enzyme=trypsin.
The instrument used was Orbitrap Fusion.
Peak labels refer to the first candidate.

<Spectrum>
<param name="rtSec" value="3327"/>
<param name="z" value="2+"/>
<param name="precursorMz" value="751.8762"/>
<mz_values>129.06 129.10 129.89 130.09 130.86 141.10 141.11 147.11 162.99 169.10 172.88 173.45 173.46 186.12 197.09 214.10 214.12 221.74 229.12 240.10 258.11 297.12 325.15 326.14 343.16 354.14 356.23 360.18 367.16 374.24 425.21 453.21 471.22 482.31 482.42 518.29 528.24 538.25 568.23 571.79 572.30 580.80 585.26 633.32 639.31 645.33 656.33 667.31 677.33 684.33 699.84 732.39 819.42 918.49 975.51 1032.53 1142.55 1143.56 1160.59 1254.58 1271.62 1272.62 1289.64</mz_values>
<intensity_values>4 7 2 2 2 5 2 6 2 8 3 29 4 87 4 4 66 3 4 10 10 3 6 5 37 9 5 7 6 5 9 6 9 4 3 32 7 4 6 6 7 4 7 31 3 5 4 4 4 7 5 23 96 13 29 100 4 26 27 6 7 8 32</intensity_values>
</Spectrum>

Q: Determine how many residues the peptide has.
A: A total of 15 residues.

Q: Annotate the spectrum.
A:
147.11: y1 +K
374.24: y3 +QV
518.29: y5 +GS
633.32: y6 +D
732.39: y7 +V
819.42: y8 +S
918.49: y9 +V
975.51: y10 +G
1032.53: y11 +G
1160.59: y12 +Q
580.80: y12++
1289.64: y13 +E
645.33: y13++
214.12: b2 +NV
343.16: b3 +E
471.22: b4 +Q
528.24: b5 +G
585.26: b6 +G
684.33: b7 +V
129.10: y1-H2O
130.09: y1-NH3
356.23: y3-H2O
1143.56: y12-NH3
571.79: y12-H2O++
1271.62: y13-H2O
1272.62: y13-NH3
197.09: b2-NH3
325.15: b3-H2O
326.14: b3-NH3
453.21: b4-H2O
568.23: b6-NH3
667.31: b7-NH3
186.12: a2
229.12: internal-VE
240.10: internal-EQ-H2O
258.11: internal-EQ

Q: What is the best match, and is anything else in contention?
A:
- NVEQGGVSVDGSQVK, 99%